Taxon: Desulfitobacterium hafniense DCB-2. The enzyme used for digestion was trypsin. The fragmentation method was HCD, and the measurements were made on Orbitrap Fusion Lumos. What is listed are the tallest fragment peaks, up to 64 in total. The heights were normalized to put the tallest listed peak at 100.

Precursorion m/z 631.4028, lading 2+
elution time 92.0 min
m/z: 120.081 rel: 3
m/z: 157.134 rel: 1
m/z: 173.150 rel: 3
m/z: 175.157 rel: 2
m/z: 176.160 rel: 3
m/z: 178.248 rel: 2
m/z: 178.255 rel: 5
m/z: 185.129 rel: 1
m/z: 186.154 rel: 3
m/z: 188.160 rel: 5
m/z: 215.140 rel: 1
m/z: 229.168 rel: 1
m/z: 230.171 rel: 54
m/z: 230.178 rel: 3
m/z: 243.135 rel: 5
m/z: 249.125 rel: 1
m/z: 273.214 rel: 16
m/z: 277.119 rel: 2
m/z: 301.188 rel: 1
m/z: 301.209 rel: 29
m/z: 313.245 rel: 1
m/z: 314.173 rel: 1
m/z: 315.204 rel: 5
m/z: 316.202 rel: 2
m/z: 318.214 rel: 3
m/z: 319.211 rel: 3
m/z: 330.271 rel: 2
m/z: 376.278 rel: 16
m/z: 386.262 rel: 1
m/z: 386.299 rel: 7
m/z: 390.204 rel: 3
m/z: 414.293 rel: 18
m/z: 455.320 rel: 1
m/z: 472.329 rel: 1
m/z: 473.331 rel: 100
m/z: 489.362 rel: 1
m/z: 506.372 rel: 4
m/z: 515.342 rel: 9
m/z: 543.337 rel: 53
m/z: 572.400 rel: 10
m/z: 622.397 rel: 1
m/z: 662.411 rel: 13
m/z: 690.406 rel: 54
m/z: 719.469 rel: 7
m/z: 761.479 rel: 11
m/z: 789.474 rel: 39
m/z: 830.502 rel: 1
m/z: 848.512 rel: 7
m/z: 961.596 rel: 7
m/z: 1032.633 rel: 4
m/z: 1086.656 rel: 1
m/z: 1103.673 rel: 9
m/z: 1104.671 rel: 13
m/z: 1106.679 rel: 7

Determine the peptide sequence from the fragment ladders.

Precursor record: m/z 631.4028 | charge 2+ | neutral mass 1260.791 Da.

We read the y series from the C-terminus, starting from water plus a proton (19.018):
y1 376.278: +357.260 = K(+229.16)
y2 473.331: +97.053 = P
y3 572.400: +99.069 = V
y4 719.469: +147.069 = F
y5 848.512: +129.043 = E
y6 961.596: +113.084 = L/I
Step from the final y ion to the whole peptide (MH+): 300.20 = A with the terminal +229.16

Reading the b ions from the N-terminus, with a proton (1.007) as the start:
b1 301.209: +300.202 = A with the terminal +229.16
b2 414.293: +113.084 = L/I
b3 543.337: +129.044 = E
b4 690.406: +147.069 = F
b5 789.474: +99.068 = V
From the last b ion to the whole peptide (MH+, less water): 454.31 = a gap consistent with K(+229.16) + P

The matching sequence is (tmt)-ALEFVPK(tmt), which has a calculated mass of 1260.785 Da. The mass differences alone cannot distinguish L from I.

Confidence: high, 99%
Assigned peaks: 473.331 [y2], 690.406 [b4], 230.171 [tag ion], 543.337 [b3], 789.474 [b5], 301.209 [b1], 414.293 [b2], 273.214 [a1], 376.278 [y1], 662.411 [a4], 761.479 [a5], 572.400 [y3], 515.342 [a3], 386.299 [a2], 961.596 [y6], 719.469 [y4], 848.512 [y5], 243.135 [internal LE], 120.081 [immonium F], 390.204 [internal LEF], 277.119 [internal EF], 830.502 [y5-18], 622.397 [p-18^2], 249.125 [internal EF-28], 215.140 [internal LE-28], 455.320 [y2-18]